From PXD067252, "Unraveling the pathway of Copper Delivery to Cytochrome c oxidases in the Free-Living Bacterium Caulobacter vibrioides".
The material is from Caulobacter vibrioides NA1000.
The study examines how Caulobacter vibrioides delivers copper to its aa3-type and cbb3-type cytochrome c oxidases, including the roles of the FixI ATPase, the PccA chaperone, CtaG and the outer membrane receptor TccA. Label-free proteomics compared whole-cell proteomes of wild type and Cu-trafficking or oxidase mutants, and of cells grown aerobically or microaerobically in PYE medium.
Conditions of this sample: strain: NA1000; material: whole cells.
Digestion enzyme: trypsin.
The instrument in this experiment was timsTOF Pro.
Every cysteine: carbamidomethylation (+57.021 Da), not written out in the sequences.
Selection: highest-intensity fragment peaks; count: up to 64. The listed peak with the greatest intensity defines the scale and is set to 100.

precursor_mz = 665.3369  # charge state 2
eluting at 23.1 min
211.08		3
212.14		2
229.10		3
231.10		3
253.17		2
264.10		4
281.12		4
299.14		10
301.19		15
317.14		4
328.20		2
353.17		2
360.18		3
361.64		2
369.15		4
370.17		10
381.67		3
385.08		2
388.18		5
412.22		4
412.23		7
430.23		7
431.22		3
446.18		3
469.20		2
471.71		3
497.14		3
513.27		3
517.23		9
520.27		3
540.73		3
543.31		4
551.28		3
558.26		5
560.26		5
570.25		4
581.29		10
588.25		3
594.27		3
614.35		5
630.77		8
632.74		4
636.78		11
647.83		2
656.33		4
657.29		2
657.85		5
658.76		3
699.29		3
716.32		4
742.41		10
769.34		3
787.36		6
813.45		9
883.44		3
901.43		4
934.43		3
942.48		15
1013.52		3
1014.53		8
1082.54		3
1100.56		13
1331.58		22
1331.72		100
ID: ASASAEAQALEPGK, 99%
PTMs: none; Elemental formula: C55H92N16O22; Intensity explained: 38%; Source protein: TldD/PmbA family protein (CCNA_02915, A0A0H3CB00); Protein positions: 211-224; Precursor neutral mass: 1328.659 Da; Stretches of unproven order: A1-A3, P12-K14
Annotated peaks: 301.19 -> y3, 942.48 -> y9, 1100.56 -> y11, 299.14 -> b4-H2O, 370.17 -> b5-H2O, 742.41 -> y7, 517.23 -> b6, 813.45 -> y8, 430.23 -> y4, 787.36 -> b9, 560.26 -> a7, 388.18 -> b5, 614.35 -> y6, 656.33 -> parent-H2O++, 317.14 -> b4, 716.32 -> b8, 543.31 -> y5, 412.22 -> y4-H2O, 570.25 -> b7-H2O, 1013.52 -> y10, 588.25 -> b7, 769.34 -> b9-H2O, 699.29 -> b8-NH3, 1082.54 -> y11-H2O, 360.18 -> a5